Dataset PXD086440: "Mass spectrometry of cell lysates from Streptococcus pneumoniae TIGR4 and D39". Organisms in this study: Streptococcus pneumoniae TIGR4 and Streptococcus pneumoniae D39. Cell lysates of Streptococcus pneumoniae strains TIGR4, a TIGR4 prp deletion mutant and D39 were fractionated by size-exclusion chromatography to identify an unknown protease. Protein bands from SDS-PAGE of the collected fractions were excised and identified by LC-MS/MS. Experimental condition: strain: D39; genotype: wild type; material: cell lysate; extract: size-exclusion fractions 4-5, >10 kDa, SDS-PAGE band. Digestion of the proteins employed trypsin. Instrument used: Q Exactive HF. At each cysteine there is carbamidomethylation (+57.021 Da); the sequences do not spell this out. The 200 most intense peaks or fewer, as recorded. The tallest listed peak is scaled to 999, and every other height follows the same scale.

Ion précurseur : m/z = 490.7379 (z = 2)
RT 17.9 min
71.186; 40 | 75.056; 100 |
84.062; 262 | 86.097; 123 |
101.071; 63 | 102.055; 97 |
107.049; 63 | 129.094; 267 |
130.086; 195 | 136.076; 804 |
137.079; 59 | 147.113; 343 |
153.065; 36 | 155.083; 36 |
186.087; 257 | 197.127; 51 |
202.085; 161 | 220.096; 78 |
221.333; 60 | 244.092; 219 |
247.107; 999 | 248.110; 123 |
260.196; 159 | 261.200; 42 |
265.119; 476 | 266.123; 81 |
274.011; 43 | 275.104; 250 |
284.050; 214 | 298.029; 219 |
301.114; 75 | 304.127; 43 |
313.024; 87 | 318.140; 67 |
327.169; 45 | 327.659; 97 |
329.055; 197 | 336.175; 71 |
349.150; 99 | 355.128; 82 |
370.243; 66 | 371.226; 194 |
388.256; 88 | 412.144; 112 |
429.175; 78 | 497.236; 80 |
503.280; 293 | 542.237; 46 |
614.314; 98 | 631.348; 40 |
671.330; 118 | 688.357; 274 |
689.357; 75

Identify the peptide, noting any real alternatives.
EYGQDQIK
Conf.: 99%
Runners-up: none

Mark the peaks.
147.113 y1; 260.196 y2; 388.256 y3; 503.280 y4; 631.348 y5; 688.357 y6; 130.086 y1-NH3; 370.243 y3-H2O; 371.226 y3-NH3; 614.314 y5-NH3; 671.330 y6-NH3; 336.175 y6-NH3^2; 275.104 b2-H2O; 102.055 a1; 265.119 a2; 186.087 int(GQ); 244.092 int(QD); 301.114 int(GQD); 349.150 int(YGQ); 429.175 int(GQDQ); 86.097 immonium L/I; 101.071 immonium Q; 136.076 immonium Y; 137.079 immonium Y iso1; 261.200 y2 iso1; 266.123 a2 iso1; 689.357 y6 iso1

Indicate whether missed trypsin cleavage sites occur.
It has none.